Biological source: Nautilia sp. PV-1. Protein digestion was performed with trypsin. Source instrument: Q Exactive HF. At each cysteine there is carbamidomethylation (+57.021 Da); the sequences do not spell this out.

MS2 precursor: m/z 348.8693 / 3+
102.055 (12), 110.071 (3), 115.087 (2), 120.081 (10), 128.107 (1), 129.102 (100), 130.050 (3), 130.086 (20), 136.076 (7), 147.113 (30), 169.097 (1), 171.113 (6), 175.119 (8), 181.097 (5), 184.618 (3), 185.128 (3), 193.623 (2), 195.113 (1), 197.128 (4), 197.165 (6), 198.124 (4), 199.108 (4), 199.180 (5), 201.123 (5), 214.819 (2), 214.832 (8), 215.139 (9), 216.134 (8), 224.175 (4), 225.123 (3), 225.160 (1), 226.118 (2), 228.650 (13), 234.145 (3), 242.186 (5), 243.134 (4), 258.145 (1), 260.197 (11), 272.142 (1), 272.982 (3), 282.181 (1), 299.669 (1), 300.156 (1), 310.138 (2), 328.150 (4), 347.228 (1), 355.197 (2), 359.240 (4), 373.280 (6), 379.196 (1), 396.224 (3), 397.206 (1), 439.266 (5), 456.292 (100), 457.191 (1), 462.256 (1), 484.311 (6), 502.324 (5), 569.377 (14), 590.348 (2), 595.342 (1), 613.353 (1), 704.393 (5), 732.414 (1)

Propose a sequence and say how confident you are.
SKPTEELIK (0.99)

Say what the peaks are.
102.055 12 immonium E
110.071 3 n/a
115.087 2 n/a
120.081 10 n/a
128.107 1 n/a
129.102 100 y_1-H2O
130.050 3 n/a
130.086 20 y_1-NH3
136.076 7 n/a
147.113 30 y_1
169.097 1 n/a
171.113 6 n/a
175.119 8 n/a
181.097 5 n/a
184.618 3 n/a
185.128 3 n/a
193.623 2 n/a
195.113 1 n/a
197.128 4 n/a
197.165 6 n/a
198.124 4 b_2-H2O
199.108 4 b_2-NH3
199.180 5 n/a
201.123 5 n/a
214.819 2 n/a
214.832 8 n/a
215.139 9 n/a
216.134 8 b_2
224.175 4 n/a
225.123 3 n/a
225.160 1 n/a
226.118 2 n/a
228.650 13 n/a
234.145 3 n/a
242.186 5 y_2-H2O
243.134 4 n/a
258.145 1 n/a
260.197 11 y_2
272.142 1 b_5 2+
272.982 3 n/a
282.181 1 n/a
299.669 1 n/a
300.156 1 n/a
310.138 2 n/a
328.150 4 b_6-NH3 2+
347.228 1 n/a
355.197 2 n/a
359.240 4 n/a
373.280 6 y_3
379.196 1 n/a
396.224 3 b_4-H2O
397.206 1 b_4-NH3
439.266 5 n/a
456.292 100 n/a
457.191 1 internal-PTEE
462.256 1 n/a
484.311 6 y_4-H2O
502.324 5 y_4
569.377 14 n/a
590.348 2 n/a
595.342 1 n/a
613.353 1 y_5-H2O
704.393 5 n/a
732.414 1 y_6

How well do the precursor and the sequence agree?
The computed m/z is 348.8694; the error is therefore -0.2 ppm.

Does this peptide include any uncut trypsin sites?
No site was missed.

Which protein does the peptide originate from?
Transcription termination factor Rho (rho, B9L8I1, Nautilia profundicola), residues 34 to 42.

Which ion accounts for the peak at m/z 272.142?
m/z: 272.142 | Ion: b_5 2+ | Description: the first 5 residues (SKPTE), charge 2+